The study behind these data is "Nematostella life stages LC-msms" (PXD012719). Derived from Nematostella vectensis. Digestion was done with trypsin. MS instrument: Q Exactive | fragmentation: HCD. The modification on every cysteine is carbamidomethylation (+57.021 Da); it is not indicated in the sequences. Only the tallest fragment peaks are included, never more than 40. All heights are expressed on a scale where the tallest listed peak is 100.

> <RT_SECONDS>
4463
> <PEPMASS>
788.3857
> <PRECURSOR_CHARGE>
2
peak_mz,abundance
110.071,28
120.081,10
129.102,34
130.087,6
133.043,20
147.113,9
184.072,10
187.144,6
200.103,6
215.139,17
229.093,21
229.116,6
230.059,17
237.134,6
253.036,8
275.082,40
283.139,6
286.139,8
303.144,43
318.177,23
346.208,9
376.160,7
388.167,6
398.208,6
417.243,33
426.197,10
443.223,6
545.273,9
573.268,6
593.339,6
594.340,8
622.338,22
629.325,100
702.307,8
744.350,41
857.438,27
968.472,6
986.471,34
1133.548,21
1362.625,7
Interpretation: LTNNFEIDPDAAQK
How sure: 0.99
Could also be: none close
Error: -0.5 ppm
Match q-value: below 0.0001
Annotated peaks: y1 = 147.113, y3 = 346.208, y4 = 417.243, y6 = 629.325, y7 = 744.350, y8 = 857.438, y9 = 986.471, y10 = 1133.548, b2 = 215.139, b4 = 443.223, y1-H2O = 129.102, y1-NH3 = 130.087, y9-H2O = 968.472, b4-NH3 = 426.197, b5-NH3 = 573.268, b6-NH3 = 702.307, a2 = 187.144, internal AQ = 200.103, internal NN = 229.093, internal NNF = 376.160, F immonium = 120.081